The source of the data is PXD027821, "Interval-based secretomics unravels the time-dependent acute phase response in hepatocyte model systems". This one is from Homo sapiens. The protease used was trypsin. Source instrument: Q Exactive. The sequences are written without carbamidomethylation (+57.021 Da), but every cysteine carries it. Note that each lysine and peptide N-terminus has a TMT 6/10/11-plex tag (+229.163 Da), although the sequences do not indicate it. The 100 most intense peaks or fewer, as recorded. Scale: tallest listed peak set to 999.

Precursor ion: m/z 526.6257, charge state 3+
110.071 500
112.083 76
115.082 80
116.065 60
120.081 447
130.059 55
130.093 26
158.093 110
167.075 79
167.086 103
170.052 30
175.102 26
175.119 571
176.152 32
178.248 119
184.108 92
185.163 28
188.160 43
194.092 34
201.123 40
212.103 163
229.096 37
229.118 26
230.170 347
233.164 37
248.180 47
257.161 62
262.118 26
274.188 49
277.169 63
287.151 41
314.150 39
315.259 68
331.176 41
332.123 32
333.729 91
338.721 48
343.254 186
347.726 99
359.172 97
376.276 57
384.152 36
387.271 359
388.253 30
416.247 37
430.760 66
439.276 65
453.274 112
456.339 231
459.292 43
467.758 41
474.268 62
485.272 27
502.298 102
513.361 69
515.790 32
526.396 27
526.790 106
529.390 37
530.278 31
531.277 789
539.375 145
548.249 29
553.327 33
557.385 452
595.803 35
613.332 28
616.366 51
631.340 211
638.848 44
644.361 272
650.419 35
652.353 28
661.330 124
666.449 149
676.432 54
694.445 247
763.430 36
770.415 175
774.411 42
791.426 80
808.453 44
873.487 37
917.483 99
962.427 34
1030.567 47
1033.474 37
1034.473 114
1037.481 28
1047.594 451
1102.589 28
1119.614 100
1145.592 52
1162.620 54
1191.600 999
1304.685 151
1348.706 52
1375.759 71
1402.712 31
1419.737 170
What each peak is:
b7 1191.60
b2 531.28
y1 175.12
y8 1047.59
imm. F 120.08
y3 387.27
cleaved tag 230.17
b3 644.36
y5 631.34
y6-NH3 770.42
b8 1304.69
y1-NH3 158.09
y4 502.30
y7-NH3 917.48
b4 791.43
b5^2 474.27
y2-NH3 257.16
y9 1162.62
y9-NH3 1145.59
a3 616.37
y2 274.19
y8-NH3 1030.57
y7^2 467.76
int(DL-CO) 201.12
b1 416.25
a4 763.43
y8-NH3^2 515.79
b6-NH3^2 530.28
a1 388.25
int(FRED) 548.25
y5-H2O 613.33
y4-NH3 485.27
int(DL) 229.12
Assignment: WDLFREDLVR
Estimated confidence: firm
Molecular formula: C70[13C]4H113N18[15N]O19
Error: -0.8 ppm
Matched intensity: 52%
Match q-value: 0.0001
Taxon: Homo sapiens
Neutral mass: 1576.855 Da